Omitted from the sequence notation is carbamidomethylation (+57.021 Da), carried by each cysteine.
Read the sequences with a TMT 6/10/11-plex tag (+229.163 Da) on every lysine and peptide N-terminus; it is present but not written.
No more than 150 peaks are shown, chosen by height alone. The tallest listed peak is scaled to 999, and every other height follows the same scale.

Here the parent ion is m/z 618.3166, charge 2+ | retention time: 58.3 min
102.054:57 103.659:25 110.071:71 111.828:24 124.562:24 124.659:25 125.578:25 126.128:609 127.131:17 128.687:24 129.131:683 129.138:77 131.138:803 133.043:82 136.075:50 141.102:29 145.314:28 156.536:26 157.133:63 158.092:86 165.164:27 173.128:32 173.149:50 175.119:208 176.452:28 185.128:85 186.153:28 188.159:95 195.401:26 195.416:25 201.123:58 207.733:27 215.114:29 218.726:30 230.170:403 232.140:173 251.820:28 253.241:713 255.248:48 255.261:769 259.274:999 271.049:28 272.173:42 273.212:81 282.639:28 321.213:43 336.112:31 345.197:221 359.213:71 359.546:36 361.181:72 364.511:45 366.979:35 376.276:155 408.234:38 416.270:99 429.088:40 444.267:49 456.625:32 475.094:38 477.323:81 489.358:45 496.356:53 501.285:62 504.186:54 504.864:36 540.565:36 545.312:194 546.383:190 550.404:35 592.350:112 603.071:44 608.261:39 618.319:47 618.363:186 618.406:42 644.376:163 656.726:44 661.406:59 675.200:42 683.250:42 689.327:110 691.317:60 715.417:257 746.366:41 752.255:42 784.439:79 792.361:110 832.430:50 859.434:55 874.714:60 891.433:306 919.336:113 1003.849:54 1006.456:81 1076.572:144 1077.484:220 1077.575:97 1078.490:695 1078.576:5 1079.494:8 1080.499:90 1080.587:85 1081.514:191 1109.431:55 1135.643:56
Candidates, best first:
* DVTVACEGR [confident, 99%]
Mods: only the fixed ones
Chemical formula: C47[13C]4H87N14[15N]O18S
Theoretical neutral mass: 1234.6179 Da
Precursor error: +0.6 ppm
Explained intensity: 39%
Ion assignments:
| m/z | ion |
|---|---|
| 102.054 | immonium E |
| 126.128 | tag reporter |
| 127.131 | tag reporter |
| 129.131 | tag reporter |
| 129.138 | tag reporter |
| 131.138 | tag reporter |
| 133.043 | immonium C(cam) |
| 158.092 | y1-NH3 |
| 175.119 | y1 |
| 215.114 | y2-NH3 |
| 230.170 | whole tag |
| 232.140 | y2 |
| 345.197 | b1 |
| 361.181 | y3 |
| 416.270 | a2 |
| 444.267 | b2 |
| 504.186 | y4-NH3 |
| 545.312 | b3 |
| 618.319 | precursor²⁺ |
| 644.376 | b4 |
| 691.317 | y6 |
| 715.417 | b5 |
| 792.361 | y7 |
| 891.433 | y8 |

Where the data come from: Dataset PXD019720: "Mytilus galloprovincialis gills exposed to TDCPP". The sample derives from Mytilus galloprovincialis. Sample conditions: run type: fraction series; material: gills; mixed conditions: control, solvent control (acetone) and TDCPP 10 µg/L at 7 and 28 days; extract: high pH reversed-phase peptide fraction; fraction: fraction 1. The enzyme used for digestion was trypsin. Instrument of acquisition: LTQ Orbitrap Elite.